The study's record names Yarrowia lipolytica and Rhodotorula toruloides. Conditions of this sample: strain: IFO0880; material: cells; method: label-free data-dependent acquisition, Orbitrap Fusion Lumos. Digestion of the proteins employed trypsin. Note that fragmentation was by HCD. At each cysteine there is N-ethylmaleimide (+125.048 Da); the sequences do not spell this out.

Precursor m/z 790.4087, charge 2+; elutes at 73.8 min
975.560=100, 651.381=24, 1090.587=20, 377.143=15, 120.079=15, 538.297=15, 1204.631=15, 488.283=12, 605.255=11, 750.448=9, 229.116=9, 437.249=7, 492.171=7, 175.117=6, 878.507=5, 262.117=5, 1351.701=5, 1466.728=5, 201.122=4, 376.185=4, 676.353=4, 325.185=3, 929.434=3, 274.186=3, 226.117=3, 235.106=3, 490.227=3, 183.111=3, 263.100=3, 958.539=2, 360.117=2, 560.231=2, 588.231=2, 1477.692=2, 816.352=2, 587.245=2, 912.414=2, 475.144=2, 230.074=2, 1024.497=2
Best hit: IDFNDPQVLTYVR (0.99)
Formula: C72H110N18O22
Monoisotopic mass: 1578.8042 Da
Observed mass: 1578.803 Da
Peak annotations: y1 +R (175.117) | y2 +V (274.186) | y3 +Y (437.249) | y4 +T (538.297) | y5 +L (651.381) | y6 +V (750.448) | y7 +Q (878.507) | y8 +P (975.560) | y8++ (488.283) | y9 +D (1090.587) | y10 +N (1204.631) | y11 +F (1351.701) | y11++ (676.353) | y12 +D (1466.728) | b2 +ID (229.116) | b3 +F (376.185) | b4 +N (490.227) | b5 +D (605.255) | b8 +PQV (929.434) | y8-NH3 (958.539) | b5-H2O (587.245) | b5-NH3 (588.231) | b8-NH3 (912.414) | a2 (201.122) | internal PQ (226.117) | internal ND (230.074) | internal DF-CO (235.106) | internal FN (262.117) | internal DF (263.100) | internal PQV (325.185) | internal DFN (377.143) | internal DFND (492.171) | Imm-F (120.079)